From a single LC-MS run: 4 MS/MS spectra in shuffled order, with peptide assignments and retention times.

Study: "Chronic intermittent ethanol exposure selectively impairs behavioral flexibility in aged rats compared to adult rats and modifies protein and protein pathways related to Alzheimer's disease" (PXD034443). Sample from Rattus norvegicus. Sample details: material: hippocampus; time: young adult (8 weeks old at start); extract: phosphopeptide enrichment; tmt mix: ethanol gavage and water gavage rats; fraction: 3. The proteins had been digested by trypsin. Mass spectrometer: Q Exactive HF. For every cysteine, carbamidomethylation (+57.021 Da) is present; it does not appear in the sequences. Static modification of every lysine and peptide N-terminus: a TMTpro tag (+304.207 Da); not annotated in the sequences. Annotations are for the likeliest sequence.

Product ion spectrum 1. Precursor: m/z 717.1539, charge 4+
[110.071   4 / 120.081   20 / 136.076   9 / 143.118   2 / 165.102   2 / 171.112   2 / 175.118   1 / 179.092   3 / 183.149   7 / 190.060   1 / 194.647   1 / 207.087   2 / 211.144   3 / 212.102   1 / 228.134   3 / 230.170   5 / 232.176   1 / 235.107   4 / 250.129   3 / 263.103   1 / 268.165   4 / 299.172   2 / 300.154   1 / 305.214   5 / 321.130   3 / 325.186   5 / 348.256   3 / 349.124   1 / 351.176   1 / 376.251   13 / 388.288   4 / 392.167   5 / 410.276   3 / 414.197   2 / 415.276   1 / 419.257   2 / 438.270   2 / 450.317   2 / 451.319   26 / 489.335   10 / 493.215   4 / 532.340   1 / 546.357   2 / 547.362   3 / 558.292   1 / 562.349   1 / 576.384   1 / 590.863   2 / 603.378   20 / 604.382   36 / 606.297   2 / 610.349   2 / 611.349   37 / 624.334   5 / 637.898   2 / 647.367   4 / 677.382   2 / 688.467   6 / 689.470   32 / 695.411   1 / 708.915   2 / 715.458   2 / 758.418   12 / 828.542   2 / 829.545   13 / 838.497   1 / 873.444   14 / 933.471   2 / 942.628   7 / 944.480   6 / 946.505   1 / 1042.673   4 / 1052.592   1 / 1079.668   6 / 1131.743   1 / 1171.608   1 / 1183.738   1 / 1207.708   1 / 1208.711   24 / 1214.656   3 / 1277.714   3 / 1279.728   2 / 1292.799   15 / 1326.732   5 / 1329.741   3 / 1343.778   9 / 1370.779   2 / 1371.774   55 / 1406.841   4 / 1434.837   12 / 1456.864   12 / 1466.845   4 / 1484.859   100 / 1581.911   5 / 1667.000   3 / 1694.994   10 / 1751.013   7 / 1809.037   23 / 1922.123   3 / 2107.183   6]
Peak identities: Imm-F at 120.081; Imm-Y at 136.076; int IG-CO at 143.118; int IG at 171.112; int LP-CO at 183.149; int LP at 211.144; int IGG at 228.134; int DF-CO at 235.107; int DF at 263.103; int PIG at 268.165; int GGLA at 299.172; int LAD at 300.154; intact tag at 305.214; int PIGG at 325.186; b1 at 419.257; int PIGGL at 438.270; y1 at 451.319; b2 at 532.340; int KE at 562.349; y2 at 611.349; b3 at 647.367; b6-H2O++ at 677.382; y3 at 758.418; int KEYL at 838.497; y4 at 873.444; y5 at 944.480; b4 at 1079.668; y8 at 1171.608; b5 at 1208.711; a6 at 1343.778; b6 at 1371.774; a7 at 1456.864; b7-H2O at 1466.845; b7 at 1484.859; b8 at 1581.911; a9 at 1667.000; b9 at 1694.994; b11 at 1809.037; b12 at 1922.123
Sequence: NLDKEYLPIGGLADFCK - secure
RT (min): 105.3

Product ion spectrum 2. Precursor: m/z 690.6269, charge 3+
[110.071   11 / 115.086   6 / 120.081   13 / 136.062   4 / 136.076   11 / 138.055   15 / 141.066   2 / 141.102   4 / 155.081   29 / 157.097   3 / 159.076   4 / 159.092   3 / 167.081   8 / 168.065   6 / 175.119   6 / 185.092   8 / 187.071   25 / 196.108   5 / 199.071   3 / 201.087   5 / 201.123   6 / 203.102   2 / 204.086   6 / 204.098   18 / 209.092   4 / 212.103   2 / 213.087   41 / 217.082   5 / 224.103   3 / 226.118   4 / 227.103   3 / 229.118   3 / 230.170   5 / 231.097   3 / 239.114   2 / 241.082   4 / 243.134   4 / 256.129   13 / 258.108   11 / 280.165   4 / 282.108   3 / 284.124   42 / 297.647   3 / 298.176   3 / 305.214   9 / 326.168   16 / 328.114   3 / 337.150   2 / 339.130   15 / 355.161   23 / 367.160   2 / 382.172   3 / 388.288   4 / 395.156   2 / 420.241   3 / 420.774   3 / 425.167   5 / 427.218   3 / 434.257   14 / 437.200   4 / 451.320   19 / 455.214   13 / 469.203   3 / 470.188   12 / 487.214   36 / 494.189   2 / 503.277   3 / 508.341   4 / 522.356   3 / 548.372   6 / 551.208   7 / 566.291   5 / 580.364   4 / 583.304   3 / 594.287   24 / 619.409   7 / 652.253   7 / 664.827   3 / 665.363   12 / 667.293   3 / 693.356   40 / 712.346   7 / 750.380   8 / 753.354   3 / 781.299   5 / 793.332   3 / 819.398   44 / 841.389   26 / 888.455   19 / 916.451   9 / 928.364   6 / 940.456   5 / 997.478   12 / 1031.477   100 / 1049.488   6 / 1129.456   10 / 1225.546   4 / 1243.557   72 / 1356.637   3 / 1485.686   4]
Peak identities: int PG at 155.081; int VG at 157.097; int PD-CO at 185.092; y2-NH3 at 187.071; int EA at 201.087; int DL-CO at 201.123; y2 at 204.098; int EP-H2O at 209.092; int PD at 213.087; int EP at 227.103; int DL at 229.118; int LE at 243.134; int GEA at 258.108; int EPG at 284.124; intact tag at 305.214; int PDL at 326.168; int DPD at 328.114; int PGEA at 355.161; int PDPD at 425.167; b1 at 434.257; int PDLE at 455.214; y5-H2O at 469.203; y5-NH3 at 470.188; y5 at 487.214; a2 at 566.291; b2 at 594.287; a3 at 665.363; int PDPDLE at 667.293; b3 at 693.356; b4 at 750.380; b5-H3PO4 at 819.398; b6-H3PO4 at 916.451; b7-H3PO4 at 1031.477; b7 at 1129.456; b9-H3PO4 at 1243.557; b10-H3PO4 at 1356.637; b11-H3PO4 at 1485.686
Sequence: ECVGS(ph)PDPDLEPGEAN - secure
RT (min): 85.9

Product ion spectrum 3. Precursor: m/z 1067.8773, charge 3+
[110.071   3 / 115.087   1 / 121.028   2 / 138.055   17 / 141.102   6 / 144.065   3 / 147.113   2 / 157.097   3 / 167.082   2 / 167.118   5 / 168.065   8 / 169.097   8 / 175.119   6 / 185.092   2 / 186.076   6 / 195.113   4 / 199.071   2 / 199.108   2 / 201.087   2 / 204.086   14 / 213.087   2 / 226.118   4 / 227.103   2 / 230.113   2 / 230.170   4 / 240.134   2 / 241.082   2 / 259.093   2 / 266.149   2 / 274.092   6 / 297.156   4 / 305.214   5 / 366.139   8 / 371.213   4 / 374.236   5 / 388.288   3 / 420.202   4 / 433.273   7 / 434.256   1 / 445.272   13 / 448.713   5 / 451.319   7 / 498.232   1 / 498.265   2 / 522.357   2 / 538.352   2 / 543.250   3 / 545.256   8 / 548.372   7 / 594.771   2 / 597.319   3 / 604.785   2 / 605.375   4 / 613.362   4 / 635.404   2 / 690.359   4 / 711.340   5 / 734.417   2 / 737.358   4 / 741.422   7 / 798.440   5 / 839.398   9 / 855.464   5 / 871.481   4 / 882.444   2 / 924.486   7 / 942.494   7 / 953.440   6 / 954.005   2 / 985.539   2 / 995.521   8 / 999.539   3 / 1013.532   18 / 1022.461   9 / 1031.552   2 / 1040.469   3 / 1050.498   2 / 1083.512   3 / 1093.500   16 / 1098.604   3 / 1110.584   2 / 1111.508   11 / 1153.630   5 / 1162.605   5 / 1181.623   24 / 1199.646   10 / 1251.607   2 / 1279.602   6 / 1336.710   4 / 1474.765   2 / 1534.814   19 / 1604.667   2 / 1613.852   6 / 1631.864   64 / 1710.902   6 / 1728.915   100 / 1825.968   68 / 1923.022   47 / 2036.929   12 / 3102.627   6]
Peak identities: Imm-H at 110.071; int AP-CO at 141.102; int PP-CO at 167.118; int AP at 169.097; y1 at 175.119; int PP at 195.113; int PT at 199.108; int APA at 240.134; int PAP at 266.149; int PAQ at 297.156; intact tag at 305.214; b2-H3PO4 at 445.272; int PAQGGS at 498.232; b2 at 543.250; y5 at 605.375; b4-H3PO4 at 613.362; b4 at 711.340; y6 at 734.417; b5-H3PO4 at 741.422; b6-H3PO4 at 798.440; b5 at 839.398; b7-H3PO4 at 855.464; y7 at 871.481; b8-H3PO4 at 942.494; b7 at 953.440; y8 at 999.539; b9-H3PO4 at 1013.532; b8-H2O at 1022.461; b8 at 1040.469; a9 at 1083.512; b9-H2O at 1093.500; y9 at 1098.604; b10-H3PO4 at 1110.584; b9 at 1111.508; b11-H3PO4 at 1181.623; y10 at 1199.646; a11 at 1251.607; b11 at 1279.602; y11 at 1336.710; y13 at 1534.814; y14-H2O at 1613.852; y14 at 1631.864; y15-H2O at 1710.902; y15 at 1728.915; y16 at 1825.968; y17 at 1923.022
Sequence: S(ph)APAQGGSAPAPPPPPTHTVQHEGFLLR - secure
RT (min): 74.1

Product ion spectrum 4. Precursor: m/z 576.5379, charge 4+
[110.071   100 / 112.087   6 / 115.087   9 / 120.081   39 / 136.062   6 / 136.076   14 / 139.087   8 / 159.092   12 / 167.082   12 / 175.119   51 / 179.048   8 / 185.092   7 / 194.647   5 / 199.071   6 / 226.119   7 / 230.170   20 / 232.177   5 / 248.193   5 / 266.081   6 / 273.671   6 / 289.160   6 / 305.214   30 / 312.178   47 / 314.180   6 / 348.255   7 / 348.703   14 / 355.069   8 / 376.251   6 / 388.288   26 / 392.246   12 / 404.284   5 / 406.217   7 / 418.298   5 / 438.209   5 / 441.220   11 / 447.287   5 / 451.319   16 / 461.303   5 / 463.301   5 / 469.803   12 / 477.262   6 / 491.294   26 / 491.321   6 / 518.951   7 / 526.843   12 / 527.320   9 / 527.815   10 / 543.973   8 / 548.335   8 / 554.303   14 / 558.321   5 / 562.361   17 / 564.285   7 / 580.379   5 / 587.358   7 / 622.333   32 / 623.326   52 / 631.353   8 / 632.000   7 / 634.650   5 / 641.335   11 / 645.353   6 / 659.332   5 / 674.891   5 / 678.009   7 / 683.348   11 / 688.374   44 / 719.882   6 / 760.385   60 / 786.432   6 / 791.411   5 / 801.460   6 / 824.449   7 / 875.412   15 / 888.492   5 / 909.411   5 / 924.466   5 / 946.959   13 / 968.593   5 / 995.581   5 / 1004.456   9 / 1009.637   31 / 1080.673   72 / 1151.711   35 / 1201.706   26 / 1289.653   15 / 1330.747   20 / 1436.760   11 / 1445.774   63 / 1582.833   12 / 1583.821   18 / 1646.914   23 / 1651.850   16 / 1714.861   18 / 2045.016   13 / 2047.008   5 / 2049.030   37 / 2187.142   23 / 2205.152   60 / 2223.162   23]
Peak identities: Imm-H at 110.071; Imm-R-NH3 at 112.087; Imm-F at 120.081; Imm-W at 159.092; y1 at 175.119; intact tag at 305.214; y2 at 312.178; y7-H3PO4++ at 438.209; y3 at 441.220; a1 at 463.301; b1 at 491.294; y4 at 554.303; int FK at 580.379; b2 at 622.333; y5-H3PO4 at 623.326; y6-H3PO4 at 760.385; int FKED at 824.449; b8++ at 875.412; y8-H3PO4 at 1004.456; b4 at 1201.706; b5 at 1330.747; y9-H3PO4 at 1436.760; b6 at 1445.774; b7 at 1582.833; y10-H3PO4 at 1583.821; b8-H3PO4 at 1651.850; y11-H3PO4 at 1714.861
Sequence: WMFKEDHS(ph)LEHR - secure
RT (min): 68.4